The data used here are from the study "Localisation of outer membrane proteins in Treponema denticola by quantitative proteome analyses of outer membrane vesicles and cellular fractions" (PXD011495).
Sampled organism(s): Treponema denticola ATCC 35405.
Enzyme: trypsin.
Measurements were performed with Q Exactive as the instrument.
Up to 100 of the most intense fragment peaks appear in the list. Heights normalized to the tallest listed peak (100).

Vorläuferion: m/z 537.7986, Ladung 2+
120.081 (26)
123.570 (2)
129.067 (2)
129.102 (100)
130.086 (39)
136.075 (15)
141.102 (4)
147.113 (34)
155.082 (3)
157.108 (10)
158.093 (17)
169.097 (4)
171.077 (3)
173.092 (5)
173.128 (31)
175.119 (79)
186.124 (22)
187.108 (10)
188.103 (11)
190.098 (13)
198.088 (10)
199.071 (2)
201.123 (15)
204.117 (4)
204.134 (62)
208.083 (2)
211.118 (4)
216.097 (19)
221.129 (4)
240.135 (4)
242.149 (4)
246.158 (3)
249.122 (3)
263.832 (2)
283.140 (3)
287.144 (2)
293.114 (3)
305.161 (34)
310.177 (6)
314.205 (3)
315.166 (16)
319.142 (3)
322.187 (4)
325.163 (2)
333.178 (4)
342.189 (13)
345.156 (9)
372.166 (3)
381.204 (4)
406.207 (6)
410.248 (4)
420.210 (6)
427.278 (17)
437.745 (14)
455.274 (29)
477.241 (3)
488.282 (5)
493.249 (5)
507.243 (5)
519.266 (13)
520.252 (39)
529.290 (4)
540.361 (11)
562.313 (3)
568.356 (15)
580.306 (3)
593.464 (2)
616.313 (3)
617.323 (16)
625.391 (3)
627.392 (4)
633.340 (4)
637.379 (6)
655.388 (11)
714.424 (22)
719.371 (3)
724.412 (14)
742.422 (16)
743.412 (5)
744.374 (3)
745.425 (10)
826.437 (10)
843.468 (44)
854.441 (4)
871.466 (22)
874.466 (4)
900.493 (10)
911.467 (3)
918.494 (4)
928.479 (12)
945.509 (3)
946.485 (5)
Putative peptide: RANILSSEGK
Estimated confidence: 0.99
Alternative assignments: none close
Modifications: none | Calculated mass: 1073.5829 Da | Precursor error: -0.3 ppm | Intensity explained: 51% | Order not shown by the fragments: A2-N3
Peak identities:
129.102 → y1-H2O
130.086 → y1-NH3
147.113 → y1
186.124 → y2-H2O
187.108 → y2-NH3
204.134 → y2
211.118 → b2-NH3
314.205 → int ILS
315.166 → y3-H2O
325.163 → b3-NH3
333.178 → y3
342.189 → b3
420.210 → y4
427.278 → a4
455.274 → b4
507.243 → y5
529.290 → p-NH3^2+
540.361 → a5
568.356 → b5
627.392 → a6
637.379 → b6-H2O
655.388 → b6
714.424 → a7
724.412 → b7-H2O
742.422 → b7
843.468 → a8
854.441 → b8-NH3
871.466 → b8
900.493 → a9
911.467 → b9-NH3
918.494 → y9
928.479 → b9